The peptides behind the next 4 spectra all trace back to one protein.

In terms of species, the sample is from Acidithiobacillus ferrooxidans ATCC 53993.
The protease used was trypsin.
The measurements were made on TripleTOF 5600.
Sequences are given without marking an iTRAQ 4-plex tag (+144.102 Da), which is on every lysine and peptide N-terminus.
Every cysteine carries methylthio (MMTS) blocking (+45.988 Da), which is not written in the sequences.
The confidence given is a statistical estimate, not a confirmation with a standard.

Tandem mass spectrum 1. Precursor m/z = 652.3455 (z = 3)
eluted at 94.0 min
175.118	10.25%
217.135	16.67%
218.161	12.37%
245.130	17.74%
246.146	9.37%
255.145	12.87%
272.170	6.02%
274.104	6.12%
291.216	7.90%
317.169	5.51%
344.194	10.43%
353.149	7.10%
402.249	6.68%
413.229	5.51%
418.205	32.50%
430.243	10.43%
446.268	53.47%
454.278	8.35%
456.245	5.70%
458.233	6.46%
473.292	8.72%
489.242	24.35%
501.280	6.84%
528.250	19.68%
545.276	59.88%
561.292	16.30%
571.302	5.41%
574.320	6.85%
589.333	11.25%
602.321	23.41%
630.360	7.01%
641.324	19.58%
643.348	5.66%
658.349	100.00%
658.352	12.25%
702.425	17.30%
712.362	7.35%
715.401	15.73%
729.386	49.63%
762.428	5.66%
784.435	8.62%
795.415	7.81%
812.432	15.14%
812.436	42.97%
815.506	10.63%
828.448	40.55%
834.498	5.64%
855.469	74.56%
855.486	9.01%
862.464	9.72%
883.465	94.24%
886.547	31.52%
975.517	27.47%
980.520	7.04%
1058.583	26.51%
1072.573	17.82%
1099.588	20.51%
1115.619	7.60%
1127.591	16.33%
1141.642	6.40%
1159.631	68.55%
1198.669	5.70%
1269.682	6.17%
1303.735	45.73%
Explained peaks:
* 175.118 = y1 +R
* 446.268 = y4 +GTL
* 561.292 = y5 +D
* 658.349 = y6 +P
* 729.386 = y7 +A
* 828.448 = y8 +V
* 975.517 = y9 +F
* 1072.573 = y10 +P
* 430.243 = b2 +RE
* 545.276 = b3 +D
* 658.352 = b4 +L
* 812.436 = b6 +PG
* 883.465 = b7 +A
* 980.520 = b8 +P
* 1127.591 = b9 +F
* 641.324 = y6-17
* 712.362 = y7-17
* 413.229 = b2-17
* 528.250 = b3-17
* 795.415 = b6-17
* 402.249 = a2
* 630.360 = a4
* 784.435 = a6
* 855.469 = a7
* 1099.588 = a9
* 344.194 = internal PFV
Peptide candidates:
1) REDLPGAPFVAPDGTLR [very high]

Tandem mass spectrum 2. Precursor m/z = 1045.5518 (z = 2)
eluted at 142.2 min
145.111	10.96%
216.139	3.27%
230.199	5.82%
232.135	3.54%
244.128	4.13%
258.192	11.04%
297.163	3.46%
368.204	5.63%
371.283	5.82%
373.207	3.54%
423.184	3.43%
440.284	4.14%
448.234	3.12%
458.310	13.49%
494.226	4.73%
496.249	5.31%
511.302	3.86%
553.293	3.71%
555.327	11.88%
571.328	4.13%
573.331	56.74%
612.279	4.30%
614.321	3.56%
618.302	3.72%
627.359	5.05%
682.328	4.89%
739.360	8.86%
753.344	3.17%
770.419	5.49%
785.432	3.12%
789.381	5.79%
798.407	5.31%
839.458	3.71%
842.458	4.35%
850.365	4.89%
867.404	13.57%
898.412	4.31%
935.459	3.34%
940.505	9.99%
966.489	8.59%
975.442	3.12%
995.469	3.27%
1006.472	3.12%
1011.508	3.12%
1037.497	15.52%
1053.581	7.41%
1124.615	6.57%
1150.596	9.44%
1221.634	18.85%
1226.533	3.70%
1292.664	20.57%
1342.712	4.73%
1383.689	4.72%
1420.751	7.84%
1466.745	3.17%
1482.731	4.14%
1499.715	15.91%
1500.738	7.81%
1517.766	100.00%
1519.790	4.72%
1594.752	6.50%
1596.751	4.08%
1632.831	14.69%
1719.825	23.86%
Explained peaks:
* 496.249 = y4
* 682.328 = y5 +W
* 739.360 = y6 +G
* 867.404 = y7 +Q
* 966.489 = y8 +V
* 1037.497 = y9 +A
* 1150.596 = y10 +L
* 1221.634 = y11 +A
* 1292.664 = y12 +A
* 1420.751 = y13 +Q
* 1517.766 = y14 +P
* 1632.831 = y15 +D
* 1719.825 = y16 +S
* 258.192 = b1 +I
* 371.283 = b2 +L
* 458.310 = b3 +S
* 573.331 = b4 +D
* 940.505 = b8
* 1053.581 = b9 +L
* 1124.615 = b10 +A
* 850.365 = y7-17
* 1500.738 = y14-17
* 555.327 = b4-18
* 230.199 = a1
Peptide candidates:
1) ILSDPQAALAVQGWSSFR [very high]

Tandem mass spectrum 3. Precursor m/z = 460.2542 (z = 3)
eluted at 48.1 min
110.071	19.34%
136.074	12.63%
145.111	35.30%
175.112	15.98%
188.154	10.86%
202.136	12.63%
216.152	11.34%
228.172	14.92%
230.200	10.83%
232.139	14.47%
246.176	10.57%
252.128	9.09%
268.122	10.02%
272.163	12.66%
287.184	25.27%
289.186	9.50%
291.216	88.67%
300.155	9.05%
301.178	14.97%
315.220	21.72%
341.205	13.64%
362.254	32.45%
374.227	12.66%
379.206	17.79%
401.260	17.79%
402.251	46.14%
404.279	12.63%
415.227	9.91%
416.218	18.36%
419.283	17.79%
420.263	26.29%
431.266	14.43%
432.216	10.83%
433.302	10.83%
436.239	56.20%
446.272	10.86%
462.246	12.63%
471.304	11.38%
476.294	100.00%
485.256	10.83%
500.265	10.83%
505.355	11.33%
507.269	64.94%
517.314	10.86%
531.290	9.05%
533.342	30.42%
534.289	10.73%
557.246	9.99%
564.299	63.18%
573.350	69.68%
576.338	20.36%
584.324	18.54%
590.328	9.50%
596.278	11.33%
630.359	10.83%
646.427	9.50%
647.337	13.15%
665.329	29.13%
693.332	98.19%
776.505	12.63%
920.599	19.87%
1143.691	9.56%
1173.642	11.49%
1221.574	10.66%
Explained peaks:
* 291.216 = y1 +K
* 476.294 = y3 +GQ
* 573.350 = y4 +P
* 379.206 = b2 +AY
* 436.239 = b3 +G
* 507.269 = b4 +A
* 564.299 = b5 +G
* 693.332 = b6 +E
* 402.251 = y2-17
* 188.154 = a1
* 300.155 = internal GEL
* 136.074 = Y immonium
* 145.111 = whole tag
Peptide candidates:
1) AYGAGELPGQK [very high]

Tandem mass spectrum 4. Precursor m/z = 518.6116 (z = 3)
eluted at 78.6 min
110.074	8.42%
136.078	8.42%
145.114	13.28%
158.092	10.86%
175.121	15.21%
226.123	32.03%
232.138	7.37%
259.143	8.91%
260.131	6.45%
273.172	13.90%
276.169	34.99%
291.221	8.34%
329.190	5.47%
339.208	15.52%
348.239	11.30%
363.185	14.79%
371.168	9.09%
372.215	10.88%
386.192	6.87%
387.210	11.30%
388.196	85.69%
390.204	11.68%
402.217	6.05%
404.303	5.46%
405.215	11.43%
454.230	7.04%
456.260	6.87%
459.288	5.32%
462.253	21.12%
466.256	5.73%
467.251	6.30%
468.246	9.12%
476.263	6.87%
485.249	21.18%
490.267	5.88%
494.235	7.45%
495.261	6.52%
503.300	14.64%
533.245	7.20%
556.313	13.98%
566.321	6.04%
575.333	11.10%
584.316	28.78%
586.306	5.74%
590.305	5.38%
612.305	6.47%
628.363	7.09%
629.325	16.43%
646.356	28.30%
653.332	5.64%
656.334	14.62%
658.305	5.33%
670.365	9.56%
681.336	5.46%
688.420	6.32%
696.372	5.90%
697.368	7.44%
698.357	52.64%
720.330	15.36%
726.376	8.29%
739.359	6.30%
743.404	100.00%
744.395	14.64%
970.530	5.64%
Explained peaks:
* 175.121 = y1 +R
* 276.169 = y2 +T
* 405.215 = y3 +E
* 646.356 = y5 +QI
* 743.404 = y6 +P
* 970.530 = y8 +NI
* 273.172 = b1 +Q
* 388.196 = b2 +D
* 485.249 = b3 +P
* 584.316 = b4 +V
* 698.357 = b5 +N
* 158.092 = y1-17
* 259.143 = y2-17
* 629.325 = y5-17
* 726.376 = y6-17
* 371.168 = b2-17
* 681.336 = b5-17
* 670.365 = a5
* 468.246 = internal PQIE
Peptide candidates:
1) QDPVNIPQIETR [very high]

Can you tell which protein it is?
Pyridine nucleotide-disulfide oxidoreductase (DN052_12750, A0A2W1KCZ1).

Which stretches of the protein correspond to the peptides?
ILSDPQAALAVQGWSSFR (175-192), REDLPGAPFVAPDGTLR (208-224), QDPVNIPQIETR (338-349), AYGAGELPGQK (1035-1045).

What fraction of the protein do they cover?
58 out of 1168 residues (5%).